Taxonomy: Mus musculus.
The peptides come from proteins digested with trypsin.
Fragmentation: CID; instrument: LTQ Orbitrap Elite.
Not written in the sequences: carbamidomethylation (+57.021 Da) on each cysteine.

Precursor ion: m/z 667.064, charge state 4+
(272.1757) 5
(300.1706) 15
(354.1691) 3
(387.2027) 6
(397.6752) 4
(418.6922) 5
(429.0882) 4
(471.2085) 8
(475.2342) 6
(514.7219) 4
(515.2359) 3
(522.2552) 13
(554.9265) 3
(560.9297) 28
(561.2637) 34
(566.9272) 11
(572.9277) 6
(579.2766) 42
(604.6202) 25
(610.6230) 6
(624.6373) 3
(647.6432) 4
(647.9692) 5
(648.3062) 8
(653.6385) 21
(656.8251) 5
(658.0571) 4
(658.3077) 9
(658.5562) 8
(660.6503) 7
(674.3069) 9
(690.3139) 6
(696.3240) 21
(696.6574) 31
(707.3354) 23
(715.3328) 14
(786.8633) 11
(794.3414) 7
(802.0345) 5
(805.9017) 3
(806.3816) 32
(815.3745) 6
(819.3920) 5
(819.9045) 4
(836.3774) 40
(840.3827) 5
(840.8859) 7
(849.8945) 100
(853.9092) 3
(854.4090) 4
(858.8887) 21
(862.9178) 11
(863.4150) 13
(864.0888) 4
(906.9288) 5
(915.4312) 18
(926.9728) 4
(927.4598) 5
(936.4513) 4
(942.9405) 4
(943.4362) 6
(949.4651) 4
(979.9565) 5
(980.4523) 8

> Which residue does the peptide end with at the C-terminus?
The residue is lysine (K).

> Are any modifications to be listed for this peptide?
Modifications to report: none.

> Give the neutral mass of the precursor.
The neutral mass is 2664.227 Da, from (m/z − 1.00728) × 4.

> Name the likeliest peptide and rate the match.
LHGGAGDADFSYRGPAGSIEQGPYDK, 99%

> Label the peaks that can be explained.
579.2766,y5
836.3774,y7
561.2637,y5-H2O
696.6574,b21^3 13C
707.3354,y6
858.8887,b18^2
696.3240,b21^3
653.6385,b20^3
915.4312,b19^2
715.3328,b22^3
522.2552,y4
863.4150,y16^2 13C
786.8633,b16^2
862.9178,y16^2
674.3069,b13^2
471.2085,b10^2
980.4523,b20^2 13C
794.3414,b9
690.3139,y6-NH3
610.6230,b19^3
815.3745,b17^2
475.2342,y8^2
572.9277,b18^3
418.6922,y7^2
819.3920,y15^2
802.0345,b24^3
840.3827,b25^3
979.9565,b20^2
514.7219,b11^2
936.4513,y17^2
854.4090,y16-NH3^2
949.4651,y8
397.6752,b9^2
853.9092,y16-H2O^2
624.6373,y17^3
354.1691,y6^2

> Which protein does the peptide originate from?
Chloride channel CLIC-like protein 1 (Clcc1, Q99LI2), residues 389 to 414.

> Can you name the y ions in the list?
y4, y5, y6, y7, y8, y15, y16 and y17.